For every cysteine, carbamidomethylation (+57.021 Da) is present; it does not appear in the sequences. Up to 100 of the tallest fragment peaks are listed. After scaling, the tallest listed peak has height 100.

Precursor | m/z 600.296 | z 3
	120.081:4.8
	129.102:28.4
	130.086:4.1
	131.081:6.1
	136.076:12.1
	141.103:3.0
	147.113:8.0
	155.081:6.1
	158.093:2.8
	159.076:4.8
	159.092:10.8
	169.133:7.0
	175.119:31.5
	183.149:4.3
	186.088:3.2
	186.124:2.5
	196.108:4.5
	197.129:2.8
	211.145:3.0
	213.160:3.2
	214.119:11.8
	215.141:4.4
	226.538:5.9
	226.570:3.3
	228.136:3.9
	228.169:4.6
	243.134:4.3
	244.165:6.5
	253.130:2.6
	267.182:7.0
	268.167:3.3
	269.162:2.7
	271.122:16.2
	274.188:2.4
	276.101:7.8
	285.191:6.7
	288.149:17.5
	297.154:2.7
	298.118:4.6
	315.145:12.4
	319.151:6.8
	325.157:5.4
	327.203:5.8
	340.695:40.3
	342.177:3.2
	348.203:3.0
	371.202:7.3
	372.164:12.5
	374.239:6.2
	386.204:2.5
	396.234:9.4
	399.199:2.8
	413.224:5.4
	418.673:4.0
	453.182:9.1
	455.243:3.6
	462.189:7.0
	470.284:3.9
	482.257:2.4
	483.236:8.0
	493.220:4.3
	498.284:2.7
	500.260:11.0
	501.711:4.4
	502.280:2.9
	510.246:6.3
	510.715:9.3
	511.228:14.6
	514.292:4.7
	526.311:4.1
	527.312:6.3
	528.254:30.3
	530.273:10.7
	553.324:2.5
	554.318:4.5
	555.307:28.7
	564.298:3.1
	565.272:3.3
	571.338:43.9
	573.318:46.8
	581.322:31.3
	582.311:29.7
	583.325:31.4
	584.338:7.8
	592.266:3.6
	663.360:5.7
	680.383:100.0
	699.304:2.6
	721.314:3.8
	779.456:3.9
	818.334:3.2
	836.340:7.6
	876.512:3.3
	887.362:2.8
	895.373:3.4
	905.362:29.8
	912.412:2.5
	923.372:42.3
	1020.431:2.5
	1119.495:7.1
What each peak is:
158.093: y1-NH3
175.119: y1
183.149: a2
211.145: b2
268.167: int PGL
340.695: y6²⁺
348.203: b3
413.224: y3
418.673: b7²⁺
453.182: b8-H2O²⁺
462.189: b8²⁺
501.711: b9-H2O²⁺
510.715: b9²⁺
526.311: y4
583.325: y5
592.266: b5
663.360: y6-NH3
680.383: y6
721.314: b6
779.456: y7
818.334: b7-H2O
836.340: b7
876.512: y8
895.373: a8
905.362: b8-H2O
923.372: b8
1020.431: b9
1119.495: b10
Proposed peptide: PLHEDEDSPVPGLTHR (high)
Mods: none
Backbone bonds with an ion: 12 of 15
Protein match: L-lysine 2,3-aminomutase (Ferpe_0541, H9UAY6)
Position in protein: 99-114
Organism: Fervidobacterium pennivorans
Observed mass: 1797.866 Da
Termini: one end was not made by the enzyme
Order taken from the database: P1-L2, E4-D5, T14-H15

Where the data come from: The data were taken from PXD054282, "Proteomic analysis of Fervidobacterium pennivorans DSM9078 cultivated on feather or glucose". Organism of origin: Fervidobacterium pennivorans DSM 9078. The sample: strain: DSM 9078; genome: CP003260. Digestion protease: trypsin. The mass spectrometer used for acquisition was Orbitrap Exploris 480.